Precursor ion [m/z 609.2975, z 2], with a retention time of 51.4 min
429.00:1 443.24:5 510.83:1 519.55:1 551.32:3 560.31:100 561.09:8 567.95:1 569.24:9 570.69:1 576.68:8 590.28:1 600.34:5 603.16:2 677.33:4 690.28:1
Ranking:
* (+229.16)-SGS(+79.97)FQGAVR (confidence 0.55)
* (+229.16)-S(+79.97)GSFQGAVR (confidence 0.35)
The peaks do not settle the modification site.
Source protein: Calcium-transporting ATPase (Atp2b3, A2ALL9)
Location: 1124-1132
Species: Mus musculus
Observed mass: 1216.580 Da
Identified fragments under the best match: {"443.24": "b3-98", "560.31": "p-98^2", "590.28": "b4-98", "600.34": "p-18^2", "677.33": "y6"}

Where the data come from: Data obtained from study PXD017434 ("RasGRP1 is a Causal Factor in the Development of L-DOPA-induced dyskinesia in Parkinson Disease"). Sample species: Mus musculus. Sample details: material: striatum; treatment: L-DOPA; extract: phosphopeptide enrichment (Fe-NTA). The sample was digested using trypsin. Fragment spectra were generated by CID and measured on Orbitrap Fusion. Fragments were measured at unit resolution, so match them within 0.5 m/z.